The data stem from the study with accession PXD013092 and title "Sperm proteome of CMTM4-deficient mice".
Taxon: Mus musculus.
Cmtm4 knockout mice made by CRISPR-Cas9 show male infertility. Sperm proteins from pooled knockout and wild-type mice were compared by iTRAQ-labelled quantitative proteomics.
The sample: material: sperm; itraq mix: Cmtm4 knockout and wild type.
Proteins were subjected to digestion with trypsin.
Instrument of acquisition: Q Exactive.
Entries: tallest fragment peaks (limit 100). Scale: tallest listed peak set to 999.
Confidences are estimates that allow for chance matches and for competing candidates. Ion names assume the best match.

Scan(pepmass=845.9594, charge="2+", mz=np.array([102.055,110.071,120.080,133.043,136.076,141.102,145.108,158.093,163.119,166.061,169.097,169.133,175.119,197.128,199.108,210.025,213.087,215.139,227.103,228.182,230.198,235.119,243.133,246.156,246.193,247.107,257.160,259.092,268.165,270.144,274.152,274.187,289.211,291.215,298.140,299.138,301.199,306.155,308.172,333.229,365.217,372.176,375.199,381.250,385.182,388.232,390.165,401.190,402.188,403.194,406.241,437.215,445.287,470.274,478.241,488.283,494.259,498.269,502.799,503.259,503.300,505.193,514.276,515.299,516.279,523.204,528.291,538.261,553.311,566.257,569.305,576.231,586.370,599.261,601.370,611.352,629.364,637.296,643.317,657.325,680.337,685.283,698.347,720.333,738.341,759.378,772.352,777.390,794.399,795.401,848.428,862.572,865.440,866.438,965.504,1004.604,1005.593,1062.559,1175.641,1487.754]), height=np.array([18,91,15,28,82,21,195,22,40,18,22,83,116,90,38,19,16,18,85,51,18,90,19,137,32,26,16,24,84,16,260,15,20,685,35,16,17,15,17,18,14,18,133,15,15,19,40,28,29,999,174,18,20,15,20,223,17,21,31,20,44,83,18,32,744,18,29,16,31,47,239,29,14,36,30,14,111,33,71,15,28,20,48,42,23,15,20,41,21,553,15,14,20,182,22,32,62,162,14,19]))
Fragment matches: y1+ +K[iTRAQ4plex] (291.215), y2+ +D (406.241), y3+ +Y (569.305), y4+ +E (698.347), y5+ +P (795.401), y6+ +A (866.438), y7+ +V (965.504), y8+ +P (1062.559), y9+ +I (1175.641), b1+ +[iTRAQ4plex]-E (274.152), b2+ +E (403.194), b3+ +I (516.279), b4+ +I (629.364), y1-NH3+ (274.187), y2-H2O+ (388.232), y4-H2O+ (680.337), y5-H2O+ (777.390), y6-H2O+ (848.428), b2-H2O+ (385.182), b3-H2O+ (498.269), b4-H2O+ (611.352), a1+ (246.156), a2+ (375.199), a3+ (488.283), a4+ (601.370), internal AP-CO (141.102), internal AP (169.097), internal PV-CO (169.133), internal PV (197.128), internal PE-CO (199.108), internal EI-CO (215.139), internal PE (227.103), internal EI (243.133), internal PVA (268.165), internal APE (298.140), internal PVAP (365.217), internal IPVA (381.250), internal PEY (390.165), internal PVAPE (494.259), internal PEYD (505.193), internal PVAPEY (657.325), immonium E (102.055), immonium Y (136.076), tag ion (145.108)
ID: [iTRAQ4plex]-EEIIPVAPEYDK[iTRAQ4plex]
Reliability: firm
PTMs: an iTRAQ 4-plex tag on the N-terminus and an iTRAQ 4-plex tag on K12
Chemical formula: C72[13C]6H123N15[15N]2O24
Calculated monoisotopic mass: 1689.9069 Da
Cleavages seen: 11 of 11
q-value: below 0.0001
Measured neutral mass: 1689.904 Da